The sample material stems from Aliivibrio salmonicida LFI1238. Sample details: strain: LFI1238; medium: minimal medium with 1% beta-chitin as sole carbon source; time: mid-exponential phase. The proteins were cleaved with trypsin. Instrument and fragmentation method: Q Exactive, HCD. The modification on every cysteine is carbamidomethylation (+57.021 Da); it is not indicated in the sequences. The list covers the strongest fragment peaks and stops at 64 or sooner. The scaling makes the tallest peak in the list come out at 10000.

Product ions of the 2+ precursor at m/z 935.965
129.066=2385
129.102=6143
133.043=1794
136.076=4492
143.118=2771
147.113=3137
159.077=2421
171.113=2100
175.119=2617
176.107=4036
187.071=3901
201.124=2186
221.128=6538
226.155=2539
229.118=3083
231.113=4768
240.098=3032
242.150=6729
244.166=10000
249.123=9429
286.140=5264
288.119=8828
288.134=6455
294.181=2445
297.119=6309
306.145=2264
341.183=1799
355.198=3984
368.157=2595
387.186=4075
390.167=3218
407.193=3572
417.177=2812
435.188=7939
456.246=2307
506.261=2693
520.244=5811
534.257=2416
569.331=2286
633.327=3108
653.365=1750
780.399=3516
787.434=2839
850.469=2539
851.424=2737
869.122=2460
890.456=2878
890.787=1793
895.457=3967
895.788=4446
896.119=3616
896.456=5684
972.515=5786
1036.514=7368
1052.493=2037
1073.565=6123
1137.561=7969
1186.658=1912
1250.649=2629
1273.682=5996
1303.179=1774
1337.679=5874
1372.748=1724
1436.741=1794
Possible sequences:
* FTGEVSLTGQAFIM[Oxidation]EPK (confident, 99%)
PTMs: oxidation on M14; Molecular formula: C84H131N19O27S; Theoretical neutral mass: 1869.9183 Da; Explained intensity: 64%; Cleavages seen: 12 of 16; Protein: Elongation factor Ts (tsf, B6EK56); Position in protein: 222-238; Taxon: Aliivibrio salmonicida; Residues whose order the peaks leave open: F1-T2, G9-A11, M14-E15
Peaks accounted for: 129.102: y1-H2O+; 147.113: y1+; 221.128: a2+; 226.155: y2-H2O+; 231.113: b2-H2O+; 244.166: y2+; 249.123: b2+; 286.140: internal GEV; 288.119: internal TGE; 288.134: b3-H2O+; 306.145: b3+; 355.198: y3-H2O+; 387.186: internal TGEV; 390.167: internal IM[Oxidation]E; 407.193: a4+; 417.177: b4-H2O+; 435.188: b4+; 456.246: y4-CH4SO+; 506.261: a5+; 520.244: y4+; 534.257: b5+; 569.331: y5-CH4SO+; 633.327: y5+; 780.399: y6+; 787.434: y7-CH4SO+; 972.515: y9-CH4SO+; 1036.514: y9+; 1073.565: y10-CH4SO+; 1137.561: y10+; 1250.649: y11+; 1273.682: y12-CH4SO+; 1337.679: y12+; 1372.748: y13-CH4SO+; 1436.741: y13+